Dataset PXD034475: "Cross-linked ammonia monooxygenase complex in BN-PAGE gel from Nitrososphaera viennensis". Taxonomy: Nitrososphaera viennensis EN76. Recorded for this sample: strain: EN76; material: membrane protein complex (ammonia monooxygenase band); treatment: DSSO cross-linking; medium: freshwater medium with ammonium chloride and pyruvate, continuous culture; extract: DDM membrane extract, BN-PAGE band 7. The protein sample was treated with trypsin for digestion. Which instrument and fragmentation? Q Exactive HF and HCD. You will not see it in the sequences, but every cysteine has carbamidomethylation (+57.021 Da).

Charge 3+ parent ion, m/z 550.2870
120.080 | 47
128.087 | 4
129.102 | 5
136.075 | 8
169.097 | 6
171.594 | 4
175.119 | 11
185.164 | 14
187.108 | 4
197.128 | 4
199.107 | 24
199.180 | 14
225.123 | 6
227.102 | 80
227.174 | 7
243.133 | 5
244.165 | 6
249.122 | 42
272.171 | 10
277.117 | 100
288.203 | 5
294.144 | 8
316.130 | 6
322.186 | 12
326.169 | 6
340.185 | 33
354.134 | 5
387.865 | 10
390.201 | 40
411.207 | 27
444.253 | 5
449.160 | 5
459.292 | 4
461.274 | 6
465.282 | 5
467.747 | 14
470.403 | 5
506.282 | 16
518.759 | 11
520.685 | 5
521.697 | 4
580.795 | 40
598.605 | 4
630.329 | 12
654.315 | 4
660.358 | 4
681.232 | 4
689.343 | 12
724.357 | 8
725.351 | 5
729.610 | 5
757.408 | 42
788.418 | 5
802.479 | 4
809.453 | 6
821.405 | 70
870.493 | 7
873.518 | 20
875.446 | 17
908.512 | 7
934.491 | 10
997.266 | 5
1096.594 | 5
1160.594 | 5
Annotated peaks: 175.12 is y1 +R; 272.17 is y2 +P; 506.28 is y4 +PH; 724.36 is y6 +AM[Oxidation]; 821.41 is y7 +P; 411.21 is y7++; 934.49 is y8 +L; 467.75 is y8++; 1160.59 is y10 +PE; 580.80 is y10++; 630.33 is y11++ +V; 277.12 is b2 +FE; 390.20 is b3 +I; 689.34 is b12++; 660.36 is y6-CH4SO; 757.41 is y7-CH4SO; 870.49 is y8-CH4SO; 1096.59 is y10-CH4SO; 249.12 is a2; 169.10 is int. PA; 197.13 is int. VP; 199.11 is int. PE-CO; 225.12 is int. EI-H2O; 227.10 is int. PE; 243.13 is int. EI; 316.13 is int. PAM[Oxidation]; 326.17 is int. VPE; 340.19 is int. PEL; 120.08 is imm F
Top candidate: FEIVPELPAM[Oxidation]PHPR
Probability: 0.99
Could also be: none in contention
Modified residues: oxidation on M10
Elemental formula: C76H117N19O20S
Calculated monoisotopic mass: 1647.8443 Da
Precursor error: -3.1 ppm
Matched intensity: 74%
Backbone bonds with an ion: 9 of 13
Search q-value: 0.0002
Precursor neutral mass: 1647.839 Da
Residues the ladder does not order: F1-E2, P5-E6, A9-M10, P11-H12